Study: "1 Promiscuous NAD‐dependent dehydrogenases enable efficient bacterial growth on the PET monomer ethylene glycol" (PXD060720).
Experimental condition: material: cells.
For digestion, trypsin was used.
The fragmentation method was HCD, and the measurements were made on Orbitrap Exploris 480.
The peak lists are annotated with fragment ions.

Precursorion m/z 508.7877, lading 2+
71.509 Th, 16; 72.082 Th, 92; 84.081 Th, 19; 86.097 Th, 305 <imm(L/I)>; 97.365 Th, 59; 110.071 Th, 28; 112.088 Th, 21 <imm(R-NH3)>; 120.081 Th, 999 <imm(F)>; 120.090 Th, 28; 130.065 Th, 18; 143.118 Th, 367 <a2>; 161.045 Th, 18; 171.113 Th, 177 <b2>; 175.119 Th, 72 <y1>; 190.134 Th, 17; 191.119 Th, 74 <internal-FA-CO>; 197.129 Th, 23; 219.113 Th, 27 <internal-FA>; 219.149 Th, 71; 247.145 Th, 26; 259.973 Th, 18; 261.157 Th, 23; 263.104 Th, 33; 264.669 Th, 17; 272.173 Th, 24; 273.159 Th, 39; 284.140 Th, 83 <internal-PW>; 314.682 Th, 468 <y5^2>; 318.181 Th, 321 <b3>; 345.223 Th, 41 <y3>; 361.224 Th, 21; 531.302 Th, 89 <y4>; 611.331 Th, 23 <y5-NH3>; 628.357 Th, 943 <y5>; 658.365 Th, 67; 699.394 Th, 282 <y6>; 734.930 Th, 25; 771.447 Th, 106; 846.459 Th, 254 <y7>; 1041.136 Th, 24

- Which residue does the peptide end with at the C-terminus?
  Arginine (R).

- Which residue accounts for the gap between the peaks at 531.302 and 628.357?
  The observed gap, 97.055, agrees with the residue mass of proline (P), 97.053.

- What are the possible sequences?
  1) GLFAPWLGR - secure, 99%

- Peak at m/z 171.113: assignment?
  The ion b2 gives the peak at m/z 171.113; it corresponds to the first 2 residues (GL), charge 1+.

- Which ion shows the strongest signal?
  The ion observed at m/z 120.081 is imm(F). It represents the immonium ion of phenylalanine.

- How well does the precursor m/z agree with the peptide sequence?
  By calculation the m/z is 508.7874, which means an error of +0.5 ppm.